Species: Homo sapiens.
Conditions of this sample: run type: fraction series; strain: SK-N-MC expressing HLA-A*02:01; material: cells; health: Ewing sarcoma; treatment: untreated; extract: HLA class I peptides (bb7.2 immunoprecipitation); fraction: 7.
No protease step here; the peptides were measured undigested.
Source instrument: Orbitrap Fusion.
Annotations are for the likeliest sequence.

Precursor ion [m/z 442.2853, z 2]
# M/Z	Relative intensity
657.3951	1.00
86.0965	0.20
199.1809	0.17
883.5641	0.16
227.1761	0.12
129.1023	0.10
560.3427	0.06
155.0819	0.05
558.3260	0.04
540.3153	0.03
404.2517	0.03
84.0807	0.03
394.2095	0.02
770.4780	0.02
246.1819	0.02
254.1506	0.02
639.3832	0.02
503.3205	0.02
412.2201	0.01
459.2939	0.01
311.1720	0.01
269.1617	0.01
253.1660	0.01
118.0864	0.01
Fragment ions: 118.0864 (y1), 246.1819 (y2), 404.2517 (y4), 503.3205 (y5), 560.3427 (y6), 657.3951 (y7), 770.4780 (y8), 227.1761 (b2), 639.3832 (y7-H2O), 199.1809 (a2), 883.5641 (prec), 155.0819 (int PG), 254.1506 (int PGV), 311.1720 (int PGVG), 412.2201 (int PGVGT), 540.3153 (int PGVGTK), 84.0807 (immonium K-NH3), 86.0965 (immonium L/I)
Sequence: ILPGVGTKV
Probability: 0.99
Could also be: none
Modifications: none | Theoretical neutral mass: 882.5539 Da | Bonds covered: 7 of 8 | From protein: N-glycosylase/DNA lyase (OGG1, O15527) | Protein's organism: Homo sapiens